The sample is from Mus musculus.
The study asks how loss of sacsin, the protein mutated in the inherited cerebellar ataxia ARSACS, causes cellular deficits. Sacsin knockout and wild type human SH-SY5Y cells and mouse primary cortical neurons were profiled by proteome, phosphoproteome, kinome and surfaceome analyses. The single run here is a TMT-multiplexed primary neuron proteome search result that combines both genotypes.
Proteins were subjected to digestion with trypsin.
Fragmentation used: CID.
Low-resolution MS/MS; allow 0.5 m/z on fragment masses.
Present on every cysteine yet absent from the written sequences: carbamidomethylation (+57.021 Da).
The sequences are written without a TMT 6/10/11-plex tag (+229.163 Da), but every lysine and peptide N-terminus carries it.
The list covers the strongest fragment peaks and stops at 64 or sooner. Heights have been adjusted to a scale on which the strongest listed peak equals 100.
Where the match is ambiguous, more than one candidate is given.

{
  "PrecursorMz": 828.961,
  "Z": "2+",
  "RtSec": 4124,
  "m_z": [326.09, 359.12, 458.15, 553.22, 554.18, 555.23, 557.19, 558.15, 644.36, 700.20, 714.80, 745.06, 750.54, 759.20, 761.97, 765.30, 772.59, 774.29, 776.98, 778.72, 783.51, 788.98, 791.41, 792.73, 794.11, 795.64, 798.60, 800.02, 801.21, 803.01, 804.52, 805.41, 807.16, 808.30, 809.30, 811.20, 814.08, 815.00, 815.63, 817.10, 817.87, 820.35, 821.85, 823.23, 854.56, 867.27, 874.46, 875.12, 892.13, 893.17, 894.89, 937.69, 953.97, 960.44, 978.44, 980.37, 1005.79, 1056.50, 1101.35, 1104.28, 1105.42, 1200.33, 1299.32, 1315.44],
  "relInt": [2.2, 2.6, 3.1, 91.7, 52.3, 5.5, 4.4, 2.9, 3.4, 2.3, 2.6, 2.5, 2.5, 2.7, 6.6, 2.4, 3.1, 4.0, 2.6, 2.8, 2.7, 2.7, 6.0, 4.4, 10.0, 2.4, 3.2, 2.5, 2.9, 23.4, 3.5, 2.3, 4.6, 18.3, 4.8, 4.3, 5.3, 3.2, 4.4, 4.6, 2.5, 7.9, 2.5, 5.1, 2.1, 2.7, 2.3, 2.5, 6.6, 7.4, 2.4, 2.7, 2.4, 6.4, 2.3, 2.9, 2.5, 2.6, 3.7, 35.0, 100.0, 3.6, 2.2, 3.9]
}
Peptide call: EVVSFTPDPLPAR, near certain, 98%
Formula: C73[13C]4H122N17[15N]O22 | Bonds covered: 7 of 12 | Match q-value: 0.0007 | From protein: Cytosolic endo-beta-N-acetylglucosaminidase (Engase, Q8BX80) | Protein positions: 53-65
Fragment matches: 359.12 b1 | 458.15 b2 | 553.22 y5 | 557.19 b3 | 644.36 b4 | 765.30 y7 | 791.41 b5 | 874.46 b6-18 | 1104.28 b8